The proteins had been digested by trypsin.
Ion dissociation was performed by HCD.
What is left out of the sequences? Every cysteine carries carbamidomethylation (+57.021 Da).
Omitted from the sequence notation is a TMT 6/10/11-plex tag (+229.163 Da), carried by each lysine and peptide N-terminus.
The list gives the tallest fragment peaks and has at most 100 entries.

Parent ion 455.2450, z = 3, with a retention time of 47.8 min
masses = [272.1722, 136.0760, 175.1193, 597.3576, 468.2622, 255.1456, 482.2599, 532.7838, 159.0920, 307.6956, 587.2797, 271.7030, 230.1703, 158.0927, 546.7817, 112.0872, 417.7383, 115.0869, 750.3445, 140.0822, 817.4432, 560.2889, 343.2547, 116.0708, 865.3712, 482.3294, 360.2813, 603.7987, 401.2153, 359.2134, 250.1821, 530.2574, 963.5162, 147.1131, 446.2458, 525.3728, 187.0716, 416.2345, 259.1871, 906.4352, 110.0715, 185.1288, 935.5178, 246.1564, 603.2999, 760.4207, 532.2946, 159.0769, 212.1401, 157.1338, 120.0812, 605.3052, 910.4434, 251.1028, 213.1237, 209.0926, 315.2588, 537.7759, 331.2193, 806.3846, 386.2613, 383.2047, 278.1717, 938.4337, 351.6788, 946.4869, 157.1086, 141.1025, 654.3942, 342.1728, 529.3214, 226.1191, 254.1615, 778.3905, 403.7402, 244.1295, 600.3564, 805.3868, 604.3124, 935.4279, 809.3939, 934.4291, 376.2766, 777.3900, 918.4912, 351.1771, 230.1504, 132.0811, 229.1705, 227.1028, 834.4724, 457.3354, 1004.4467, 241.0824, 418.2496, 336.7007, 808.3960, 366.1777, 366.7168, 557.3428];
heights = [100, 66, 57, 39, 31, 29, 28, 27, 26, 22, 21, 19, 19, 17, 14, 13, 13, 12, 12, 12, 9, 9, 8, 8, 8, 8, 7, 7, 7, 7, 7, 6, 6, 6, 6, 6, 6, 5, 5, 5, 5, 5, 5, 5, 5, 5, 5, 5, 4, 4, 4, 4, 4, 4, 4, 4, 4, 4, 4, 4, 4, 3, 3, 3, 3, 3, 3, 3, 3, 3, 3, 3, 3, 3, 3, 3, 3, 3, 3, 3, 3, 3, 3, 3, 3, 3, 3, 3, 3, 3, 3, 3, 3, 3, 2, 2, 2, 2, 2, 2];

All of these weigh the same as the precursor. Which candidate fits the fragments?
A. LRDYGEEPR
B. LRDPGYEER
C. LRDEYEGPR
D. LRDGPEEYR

Option A. Count the b and y ions that match: 15 for A, 6 for B, 8 for C and 6 for D.

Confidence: very strong
Peaks accounted for: 175.1193 (y1+ +R) | 272.1722 (y2+ +P) | 401.2153 (y3+ +E) | 530.2574 (y4+ +E) | 587.2797 (y5+ +G) | 750.3445 (y6+ +Y) | 865.3712 (y7+ +D) | 343.2547 (b1+ +L) | 250.1821 (b2++ +R) | 307.6956 (b3++ +D) | 834.4724 (b5+ +YG) | 417.7383 (b5++) | 963.5162 (b6+ +E) | 482.2599 (b6++) | 546.7817 (b7++ +E) | 157.1086 (y1-H2O+) | 158.0927 (y1-NH3+) | 254.1615 (y2-H2O+) | 255.1456 (y2-NH3+) | 383.2047 (y3-H2O+) | 1004.4467 (y8-NH3+) | 482.3294 (b2-NH3+) | 597.3576 (b3-NH3+) | 760.4207 (b4-NH3+) | 817.4432 (b5-NH3+) | 946.4869 (b6-NH3+) | 537.7759 (b7-H2O++) | 315.2588 (a1+) | 935.5178 (a6+) | 159.0769 (int GE-CO) | 187.0716 (int GE) | 209.0926 (int EP-H2O) | 227.1028 (int EP) | 112.0872 (Imm-R-NH3) | 136.0760 (Imm-Y) | 230.1703 (intact tag)